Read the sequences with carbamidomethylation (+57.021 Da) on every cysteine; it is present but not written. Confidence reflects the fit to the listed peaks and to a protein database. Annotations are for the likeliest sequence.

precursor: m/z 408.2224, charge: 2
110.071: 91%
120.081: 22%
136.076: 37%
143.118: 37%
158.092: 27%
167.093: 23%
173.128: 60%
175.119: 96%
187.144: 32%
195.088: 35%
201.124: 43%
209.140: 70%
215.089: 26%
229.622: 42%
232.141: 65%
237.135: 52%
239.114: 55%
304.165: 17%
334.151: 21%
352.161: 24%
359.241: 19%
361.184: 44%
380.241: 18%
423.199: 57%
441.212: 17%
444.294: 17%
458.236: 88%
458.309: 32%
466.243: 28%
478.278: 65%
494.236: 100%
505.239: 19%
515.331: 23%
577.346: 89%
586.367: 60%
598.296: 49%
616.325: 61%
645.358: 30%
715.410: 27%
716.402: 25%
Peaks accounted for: y1 +R (175.119); y4 +GVL (444.294); y5 +A (515.331); y6 +A (586.367); y1-NH3 (158.092)
Best match: NDAAGVLR
How sure: fairly confident
Theoretical neutral mass: 814.4297 Da; Mass error: +0.7 ppm; Share of listed intensity explained: 13%; Cleavages seen: 4 of 7; From protein: Bifunctional glutamine synthetase adenylyltransferase/adenylyl-removing enzyme (glnE, P9WN27); Position in protein: 458-465; Observed mass: 814.430 Da; Order taken from the database: N1-D2, G5-L7
Probable second peptide in the scan: HVDAAIGTPEGR, 3+, precursor 408.21. Ions: y2 (232.141); b2 (237.135); b3 (352.161); y3 (361.184); b4 (423.199); y4 (458.236); b5 (494.236)

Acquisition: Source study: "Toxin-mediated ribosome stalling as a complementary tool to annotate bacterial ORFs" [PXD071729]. This one is from Mycobacterium tuberculosis H37Rv. Proteolysis: trypsin. MS used: Orbitrap Eclipse.